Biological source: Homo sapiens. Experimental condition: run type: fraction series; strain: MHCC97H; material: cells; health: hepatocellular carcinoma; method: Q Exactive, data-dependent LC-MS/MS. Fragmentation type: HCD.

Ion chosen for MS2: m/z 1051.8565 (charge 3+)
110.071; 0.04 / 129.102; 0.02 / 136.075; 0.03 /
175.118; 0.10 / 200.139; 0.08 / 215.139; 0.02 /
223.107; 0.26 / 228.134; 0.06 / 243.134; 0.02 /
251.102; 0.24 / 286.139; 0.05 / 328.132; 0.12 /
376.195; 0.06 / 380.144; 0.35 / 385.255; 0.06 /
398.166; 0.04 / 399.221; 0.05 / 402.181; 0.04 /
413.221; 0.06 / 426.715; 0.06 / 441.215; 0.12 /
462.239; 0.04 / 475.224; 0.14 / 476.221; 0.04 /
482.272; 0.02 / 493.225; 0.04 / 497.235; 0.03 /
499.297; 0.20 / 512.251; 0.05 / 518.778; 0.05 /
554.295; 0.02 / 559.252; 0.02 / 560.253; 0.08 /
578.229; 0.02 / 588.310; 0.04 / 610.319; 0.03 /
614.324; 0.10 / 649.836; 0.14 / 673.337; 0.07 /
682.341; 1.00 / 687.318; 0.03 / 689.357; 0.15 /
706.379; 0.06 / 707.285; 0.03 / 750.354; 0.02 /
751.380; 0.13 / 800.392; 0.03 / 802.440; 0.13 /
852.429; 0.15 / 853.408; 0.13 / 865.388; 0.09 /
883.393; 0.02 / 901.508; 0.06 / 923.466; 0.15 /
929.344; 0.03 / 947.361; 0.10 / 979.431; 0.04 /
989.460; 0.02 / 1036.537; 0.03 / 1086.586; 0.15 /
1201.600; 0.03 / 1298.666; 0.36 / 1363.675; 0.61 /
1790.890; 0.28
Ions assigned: Imm-Y at 136.075 | y1 at 175.118 | int SYE at 380.144 | int PDGQ at 398.166 | y4 at 475.224 | int SYEL at 493.225 | int PDGQV at 497.235 | y5 at 588.310 | int PDGQVI at 610.319 | y12++ at 649.836 | y6 at 689.357 | y13++ at 706.379 | y7 at 802.440 | y15++ at 852.429 | y8 at 901.508 | y10 at 1086.586 | y12 at 1298.666 | y16 at 1790.890
First choice: (ac)-EMATVASSSSLEKSYELPDGQVITIGNER
Certainty: highly likely, 90%
Chemical formula: C133H217N35O51S; Error: +9.3 ppm; Species: Homo sapiens